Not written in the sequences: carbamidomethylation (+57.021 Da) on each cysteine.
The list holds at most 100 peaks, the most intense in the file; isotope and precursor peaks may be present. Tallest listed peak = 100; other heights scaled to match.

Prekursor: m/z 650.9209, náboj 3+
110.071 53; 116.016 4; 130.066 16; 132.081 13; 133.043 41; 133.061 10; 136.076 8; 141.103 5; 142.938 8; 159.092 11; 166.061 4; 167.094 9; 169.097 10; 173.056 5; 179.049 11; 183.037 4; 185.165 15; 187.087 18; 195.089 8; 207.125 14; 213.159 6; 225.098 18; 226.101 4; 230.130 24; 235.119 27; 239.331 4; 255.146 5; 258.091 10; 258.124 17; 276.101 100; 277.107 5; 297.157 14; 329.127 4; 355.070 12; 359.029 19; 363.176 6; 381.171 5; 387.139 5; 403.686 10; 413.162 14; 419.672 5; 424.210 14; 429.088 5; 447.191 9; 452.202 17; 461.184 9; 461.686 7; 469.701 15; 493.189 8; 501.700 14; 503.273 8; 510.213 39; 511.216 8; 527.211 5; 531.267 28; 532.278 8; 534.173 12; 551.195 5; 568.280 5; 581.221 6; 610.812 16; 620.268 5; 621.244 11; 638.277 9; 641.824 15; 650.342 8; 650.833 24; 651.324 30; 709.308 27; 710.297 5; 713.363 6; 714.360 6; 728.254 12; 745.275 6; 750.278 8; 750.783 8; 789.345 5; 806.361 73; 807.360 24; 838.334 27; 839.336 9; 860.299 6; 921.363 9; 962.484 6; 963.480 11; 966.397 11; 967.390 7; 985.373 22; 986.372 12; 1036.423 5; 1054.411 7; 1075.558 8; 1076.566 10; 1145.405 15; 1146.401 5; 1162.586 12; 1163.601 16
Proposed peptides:
#1 AWGHPCEM[Oxidation]CPAQPHPC, probability 0.98
Chemical formula: C81H115N25O24S4
Mass error: -1.1 ppm
Intensity explained: 61%
Bond coverage: 11 of 15
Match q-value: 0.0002
From protein: Fibrillin-1 (FBN1, P35555)
Taxon: Homo sapiens
Neutral mass: 1949.741 Da
Cleavage: one end was not made by the enzyme
Peaks accounted for:
imm. H: 110.071
imm. C(cam): 133.043
int. PA-CO: 141.103
imm. W: 159.092
int. GH-CO: 167.094
int. PA: 169.097
y1: 179.049
int. GH: 195.089
int. HP-CO: 207.125
a2: 230.130
int. HP: 235.119
y2-H2O: 258.091
b2: 258.124
y2: 276.101
y2+i: 277.107
int. PAQ: 297.157
int. CPA: 329.127
int. QPH: 363.176
int. WGH: 381.171
y7^2: 403.686
y3: 413.162
b7^2: 419.672
a4: 424.210
b4: 452.202
b8^2: 493.189
y4: 510.213
y4+i: 511.216
int. PAQPH: 531.267
int. PCEM[Oxidation]: 534.173
y5-NH3: 621.244
y5: 638.277
y6: 709.308
y12^2: 750.278
y12^2+i: 750.783
y7-NH3: 789.345
y7: 806.361
y7+i: 807.360
b7: 838.334
b7+i: 839.336
y8: 966.397
b8: 985.373
b8+i: 986.372
b9: 1145.405
b9+i: 1146.401

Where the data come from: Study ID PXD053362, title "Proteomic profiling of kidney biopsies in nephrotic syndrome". The sample was obtained from Homo sapiens. Kidney biopsies from children and adults with idiopathic nephrotic syndrome, classified as minimal change disease or focal segmental glomerulosclerosis across three age groups, were laser-microdissected into glomeruli and tubulointerstitium and analysed by label-free proteomics. The aim was to find proteomic patterns related to histological pattern and age. Experimental condition: material: laser-microdissected kidney biopsy tissue (FFPE); clinical group: idiopathic nephrotic syndrome. The sample was digested using trypsin. The peptide ions were fragmented by HCD; the mass spectrometer was Orbitrap Exploris 480.